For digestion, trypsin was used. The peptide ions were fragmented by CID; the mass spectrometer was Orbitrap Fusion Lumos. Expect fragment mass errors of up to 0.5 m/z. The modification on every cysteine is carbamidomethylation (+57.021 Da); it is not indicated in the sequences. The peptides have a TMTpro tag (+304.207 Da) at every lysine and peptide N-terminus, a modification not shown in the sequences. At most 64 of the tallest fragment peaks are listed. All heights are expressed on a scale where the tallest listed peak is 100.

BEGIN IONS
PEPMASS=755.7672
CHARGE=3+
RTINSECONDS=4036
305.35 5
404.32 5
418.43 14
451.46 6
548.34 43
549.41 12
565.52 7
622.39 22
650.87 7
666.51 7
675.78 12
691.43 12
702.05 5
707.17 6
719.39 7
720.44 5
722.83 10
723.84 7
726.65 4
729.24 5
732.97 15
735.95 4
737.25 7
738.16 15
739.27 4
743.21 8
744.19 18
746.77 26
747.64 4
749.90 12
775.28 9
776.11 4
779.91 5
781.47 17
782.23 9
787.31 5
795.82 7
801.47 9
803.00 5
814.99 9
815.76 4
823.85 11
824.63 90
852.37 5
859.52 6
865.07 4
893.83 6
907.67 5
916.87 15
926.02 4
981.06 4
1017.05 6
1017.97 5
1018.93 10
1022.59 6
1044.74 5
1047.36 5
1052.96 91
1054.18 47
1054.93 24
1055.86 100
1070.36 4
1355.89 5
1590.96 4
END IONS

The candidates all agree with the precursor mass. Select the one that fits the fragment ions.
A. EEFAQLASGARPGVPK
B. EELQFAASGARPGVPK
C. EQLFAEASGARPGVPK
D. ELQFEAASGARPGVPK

Choice C (EQLFAEASGARPGVPK).

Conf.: near certain, 99%
Annotation:
451.46 y1
548.34 y2
801.47 y5
622.39 y10++
722.83 y12++
1590.96 y13
795.82 y13++
852.37 y14++
916.87 y15++
1022.59 b6
732.97 b11++
781.47 b12++
859.52 b14++
749.90 prec-H2O+++
549.41 y2 isotope